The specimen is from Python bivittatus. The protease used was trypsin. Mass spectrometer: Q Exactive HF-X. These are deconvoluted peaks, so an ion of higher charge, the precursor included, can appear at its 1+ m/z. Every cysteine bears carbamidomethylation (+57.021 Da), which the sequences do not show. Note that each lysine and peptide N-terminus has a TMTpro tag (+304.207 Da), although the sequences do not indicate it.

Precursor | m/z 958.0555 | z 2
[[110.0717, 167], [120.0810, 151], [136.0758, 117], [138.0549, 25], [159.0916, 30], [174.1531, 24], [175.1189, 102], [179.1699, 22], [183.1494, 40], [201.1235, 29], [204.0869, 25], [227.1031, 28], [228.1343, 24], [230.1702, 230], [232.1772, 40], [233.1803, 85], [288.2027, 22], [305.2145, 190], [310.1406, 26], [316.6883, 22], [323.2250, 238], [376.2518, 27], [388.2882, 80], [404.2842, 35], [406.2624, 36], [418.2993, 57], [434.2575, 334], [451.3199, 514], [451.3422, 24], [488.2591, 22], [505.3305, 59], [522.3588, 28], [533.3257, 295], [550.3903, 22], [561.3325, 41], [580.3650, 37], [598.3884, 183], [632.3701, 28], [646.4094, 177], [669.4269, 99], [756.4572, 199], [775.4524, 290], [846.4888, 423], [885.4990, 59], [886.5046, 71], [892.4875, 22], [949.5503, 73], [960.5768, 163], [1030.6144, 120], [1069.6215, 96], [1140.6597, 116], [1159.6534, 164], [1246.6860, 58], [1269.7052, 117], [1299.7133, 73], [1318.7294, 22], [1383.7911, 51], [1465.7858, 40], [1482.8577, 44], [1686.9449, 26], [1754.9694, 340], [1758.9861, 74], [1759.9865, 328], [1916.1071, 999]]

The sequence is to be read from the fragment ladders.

The precursor, m/z 958.0555 with charge state 2+, has neutral mass 1914.096 Da.

The y ions, taken from the C-terminus, build up from water plus a proton (19.018):
y1 451.3199: +432.3021 = K(+304.21)
y2 598.3884: +147.0685 = F
y3 669.4269: +71.0385 = A
y4 756.4572: +87.0303 = S
y5 885.4990: +129.0418 = E
y7 1069.6215: +184.1225 = a gap that fits A + L/I (order open)
y8 1140.6597: +71.0382 = A
y9 1269.7052: +129.0455 = E
How far from the last y ion to MH+? 645.40 = residues left unassigned

b ions: N-terminus first, starting mass one proton (1.007):
b1 434.2575: +433.2502 = E with the terminal +304.21
b2 533.3257: +99.0682 = V
b3 646.4094: +113.0837 = L/I
b4 775.4524: +129.0430 = E
b5 846.4888: +71.0364 = A
b7 1030.6144: +184.1256 = a gap that fits A + L/I (order open)
b8 1159.6534: +129.0390 = E
b9 1246.6860: +87.0326 = S
The whole peptide (MH+ - H2O) lies 650.41 above the last b ion, matching residues left unassigned

Together the steps give EVLEA<184.1256>ESAFK, with each open stretch written as its mass. Read L as L or I.

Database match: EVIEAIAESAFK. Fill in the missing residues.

The gap of 184.1256 is IA, calculated 184.121.
The whole peptide comes to 1914.096 Da, against 1914.096 measured.

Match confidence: near certain
Annotated peaks: [(451.32, "y1+"), (598.39, "y2+"), (669.43, "y3+"), (756.46, "y4+"), (885.50, "y5+"), (1069.62, "y7+"), (1140.66, "y8+"), (1269.71, "y9+"), (434.26, "b1+"), (533.33, "b2+"), (646.41, "b3+"), (775.45, "b4+"), (846.49, "b5+"), (1030.61, "b7+"), (1159.65, "b8+"), (1246.69, "b9+"), (1299.71, "b10-H2O+"), (406.26, "a1+"), (505.33, "a2+"), (949.55, "prec-NH3++"), (120.08, "F immonium"), (305.21, "cleaved tag")]